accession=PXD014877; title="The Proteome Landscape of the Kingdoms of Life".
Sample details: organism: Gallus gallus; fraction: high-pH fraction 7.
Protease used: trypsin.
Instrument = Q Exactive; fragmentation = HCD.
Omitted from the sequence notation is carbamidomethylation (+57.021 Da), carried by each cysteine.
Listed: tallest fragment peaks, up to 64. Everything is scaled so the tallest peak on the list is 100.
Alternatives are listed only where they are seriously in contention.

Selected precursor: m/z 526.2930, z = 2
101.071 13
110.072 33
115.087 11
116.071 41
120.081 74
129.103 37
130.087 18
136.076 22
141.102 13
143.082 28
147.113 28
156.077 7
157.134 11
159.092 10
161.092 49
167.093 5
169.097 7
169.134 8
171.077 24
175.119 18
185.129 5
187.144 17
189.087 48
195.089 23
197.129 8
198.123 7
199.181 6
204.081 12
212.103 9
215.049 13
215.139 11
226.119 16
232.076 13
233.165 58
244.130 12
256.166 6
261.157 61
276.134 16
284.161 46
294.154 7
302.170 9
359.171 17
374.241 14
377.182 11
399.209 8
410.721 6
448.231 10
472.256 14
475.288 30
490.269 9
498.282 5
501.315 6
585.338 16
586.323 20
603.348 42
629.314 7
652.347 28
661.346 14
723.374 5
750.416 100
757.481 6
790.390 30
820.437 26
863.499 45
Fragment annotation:
- y1 +K, 147.113
- y2 +N, 261.157
- y3 +I, 374.241
- y4 +T, 475.288
- y5 +Q, 603.348
- y6 +F, 750.416
- y7 +L, 863.499
- b2 +ST, 189.087
- b3 +L, 302.170
- y1-H2O, 129.103
- y1-NH3, 130.087
- y2-NH3, 244.130
- y5-H2O, 585.338
- y5-NH3, 586.323
- b2-H2O, 171.077
- b3-H2O, 284.161
- a2, 161.092
- int TL-CO, 187.144
- int TL-H2O, 197.129
- int TL, 215.139
- int FQ, 276.134
- int FQT-H2O, 359.171
- int FQT, 377.182
- int TLFQ, 490.269
- imm(Q), 101.071
- imm(F), 120.081
Peptide candidates:
#1 STLFQTINK - 99%
Formula: C47H78N12O15
Calculated mass: 1050.5710 Da
Precursor mass error: +0.5 ppm
Matched intensity: 58%
Precursor neutral mass: 1050.571 Da
Order not shown by the fragments: S1-T2